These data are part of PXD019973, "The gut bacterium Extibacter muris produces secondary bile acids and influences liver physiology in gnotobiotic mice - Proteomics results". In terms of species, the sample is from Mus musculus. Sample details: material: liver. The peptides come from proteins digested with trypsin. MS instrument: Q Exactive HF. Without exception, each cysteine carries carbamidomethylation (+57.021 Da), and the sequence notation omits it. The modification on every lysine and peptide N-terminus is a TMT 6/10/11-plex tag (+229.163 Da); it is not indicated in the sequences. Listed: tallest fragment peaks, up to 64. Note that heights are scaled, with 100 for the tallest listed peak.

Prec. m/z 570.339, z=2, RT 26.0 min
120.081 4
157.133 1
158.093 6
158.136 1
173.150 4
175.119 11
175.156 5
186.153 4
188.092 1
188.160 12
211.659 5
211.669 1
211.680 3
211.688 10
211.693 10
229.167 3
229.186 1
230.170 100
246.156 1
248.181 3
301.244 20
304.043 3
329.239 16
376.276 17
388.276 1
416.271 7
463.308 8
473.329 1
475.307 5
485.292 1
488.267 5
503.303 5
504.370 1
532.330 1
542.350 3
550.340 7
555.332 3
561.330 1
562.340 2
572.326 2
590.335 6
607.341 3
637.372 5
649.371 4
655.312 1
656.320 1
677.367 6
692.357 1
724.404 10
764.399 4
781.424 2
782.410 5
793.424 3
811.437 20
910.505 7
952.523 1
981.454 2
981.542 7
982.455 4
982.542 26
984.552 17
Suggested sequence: VSSSSSK
Estimated probability: 99%
Elemental formula: C42[13C]8H88N10[15N]2O17; Theoretical neutral mass: 1138.6599 Da; Share of listed intensity explained: 58%; Bond coverage: 6 of 6; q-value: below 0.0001; Neutral mass: 1138.663 Da; Order not shown by the fragments: none
Peak labels: 230.170 -> cleaved tag; 301.244 -> a1; 329.239 -> b1; 376.276 -> y1; 388.276 -> a2; 416.271 -> b2; 463.308 -> y2; 475.307 -> a3; 485.292 -> b3-H2O; 503.303 -> b3; 532.330 -> y3-H2O; 550.340 -> y3; 561.330 -> prec-H2O 2+; 562.340 -> a4; 572.326 -> b4-H2O; 590.335 -> b4; 637.372 -> y4; 649.371 -> a5; 677.367 -> b5; 724.404 -> y5; 764.399 -> b6; 793.424 -> y6-H2O; 811.437 -> y6